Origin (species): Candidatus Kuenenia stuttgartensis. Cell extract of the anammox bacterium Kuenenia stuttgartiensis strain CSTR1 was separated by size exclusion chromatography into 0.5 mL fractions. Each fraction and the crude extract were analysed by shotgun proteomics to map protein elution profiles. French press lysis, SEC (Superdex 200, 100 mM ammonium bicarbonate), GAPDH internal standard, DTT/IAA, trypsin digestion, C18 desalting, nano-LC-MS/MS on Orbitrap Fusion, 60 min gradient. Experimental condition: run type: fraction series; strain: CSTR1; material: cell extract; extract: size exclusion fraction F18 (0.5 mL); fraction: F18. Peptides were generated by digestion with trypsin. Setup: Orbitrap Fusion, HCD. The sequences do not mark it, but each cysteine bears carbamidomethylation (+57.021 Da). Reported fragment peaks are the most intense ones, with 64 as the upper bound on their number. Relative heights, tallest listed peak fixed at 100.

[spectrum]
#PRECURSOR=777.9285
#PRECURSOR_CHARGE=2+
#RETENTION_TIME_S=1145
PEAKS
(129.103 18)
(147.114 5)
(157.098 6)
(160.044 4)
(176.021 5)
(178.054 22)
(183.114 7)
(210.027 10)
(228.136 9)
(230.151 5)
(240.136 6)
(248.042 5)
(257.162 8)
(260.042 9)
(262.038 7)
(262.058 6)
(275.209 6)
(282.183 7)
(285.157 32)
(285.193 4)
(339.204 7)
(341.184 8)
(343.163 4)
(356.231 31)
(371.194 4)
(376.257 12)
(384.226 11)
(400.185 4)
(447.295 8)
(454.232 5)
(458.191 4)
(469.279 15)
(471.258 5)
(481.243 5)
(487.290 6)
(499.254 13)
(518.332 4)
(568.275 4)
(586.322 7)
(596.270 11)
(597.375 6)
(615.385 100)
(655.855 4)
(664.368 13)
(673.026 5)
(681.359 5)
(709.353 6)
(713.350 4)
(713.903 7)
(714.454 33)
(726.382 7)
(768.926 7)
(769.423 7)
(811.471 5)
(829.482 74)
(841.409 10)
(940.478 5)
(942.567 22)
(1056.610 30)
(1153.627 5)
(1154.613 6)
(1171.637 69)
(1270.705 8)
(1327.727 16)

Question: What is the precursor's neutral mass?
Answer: Neutral mass = 2 × (m/z − 1.00728) = 1553.842 Da.

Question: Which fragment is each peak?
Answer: 147.114 -> y1; 275.209 -> y2; 376.257 -> y3; 447.295 -> y4; 518.332 -> y5; 615.385 -> y6; 714.454 -> y7; 829.482 -> y8; 942.567 -> y9; 1056.610 -> y10; 1171.637 -> y11; 586.322 -> y11^2+; 1270.705 -> y12; 1327.727 -> y13; 664.368 -> y13^2+; 713.903 -> y14^2+; 228.136 -> b3; 285.157 -> b4; 384.226 -> b5; 499.254 -> b6; 726.382 -> b8; 841.409 -> b9; 940.478 -> b10; 129.103 -> y1-H2O; 597.375 -> y6-H2O; 811.471 -> y8-H2O; 1153.627 -> y11-H2O; 1154.613 -> y11-NH3; 655.855 -> y13-NH3^2+; 481.243 -> b6-H2O; 596.270 -> b7-NH3; 709.353 -> b8-NH3; 257.162 -> a4; 356.231 -> a5; 471.258 -> a6; 768.926 -> p-H2O^2+; 769.423 -> p-NH3^2+; 157.098 -> GV internal; 230.151 -> TK internal; 240.136 -> PAA internal; 339.204 -> VPAA internal; 341.184 -> PAAT internal; 343.163 -> DNI internal; 371.194 -> VGVD internal; 458.191 -> DNID internal; 469.279 -> PAATK internal

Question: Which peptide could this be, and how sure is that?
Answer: AGVGVDNIDVPAATKK [high, 99%]

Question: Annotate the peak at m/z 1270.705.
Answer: The ion at m/z 1270.705 is y12, corresponding to the last 12 residues (VDNIDVPAATKK), charge 1+.

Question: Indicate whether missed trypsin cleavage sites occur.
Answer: 1 left uncut: after K15.

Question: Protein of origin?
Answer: D-3-phosphoglycerate dehydrogenase (serA, Q1PZY1, Kuenenia stuttgartiensis), residues 79 to 94.